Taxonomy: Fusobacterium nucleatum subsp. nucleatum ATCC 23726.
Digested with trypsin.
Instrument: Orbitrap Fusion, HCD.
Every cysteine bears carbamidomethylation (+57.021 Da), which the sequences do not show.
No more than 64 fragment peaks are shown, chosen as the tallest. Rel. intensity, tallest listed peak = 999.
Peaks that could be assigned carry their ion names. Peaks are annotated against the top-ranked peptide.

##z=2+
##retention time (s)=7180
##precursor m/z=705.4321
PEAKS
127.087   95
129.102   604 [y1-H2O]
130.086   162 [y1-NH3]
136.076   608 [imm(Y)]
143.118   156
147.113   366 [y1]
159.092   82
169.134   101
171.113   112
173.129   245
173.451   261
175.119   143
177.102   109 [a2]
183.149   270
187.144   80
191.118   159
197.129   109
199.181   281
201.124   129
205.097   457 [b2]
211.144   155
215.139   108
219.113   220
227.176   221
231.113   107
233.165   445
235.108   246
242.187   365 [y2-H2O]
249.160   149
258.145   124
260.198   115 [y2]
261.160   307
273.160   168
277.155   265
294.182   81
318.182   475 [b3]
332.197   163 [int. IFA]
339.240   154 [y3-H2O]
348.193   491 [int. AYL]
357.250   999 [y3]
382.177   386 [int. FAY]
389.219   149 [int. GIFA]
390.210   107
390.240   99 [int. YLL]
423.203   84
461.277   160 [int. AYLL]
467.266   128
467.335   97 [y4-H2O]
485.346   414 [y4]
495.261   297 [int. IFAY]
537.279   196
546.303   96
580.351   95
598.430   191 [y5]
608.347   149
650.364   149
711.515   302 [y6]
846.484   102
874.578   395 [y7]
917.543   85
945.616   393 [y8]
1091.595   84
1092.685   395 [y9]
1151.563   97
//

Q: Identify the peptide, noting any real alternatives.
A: FGIFAYLLKPIK (0.99)

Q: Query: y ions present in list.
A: y1, y2, y3, y4, y5, y6, y7, y8 and y9.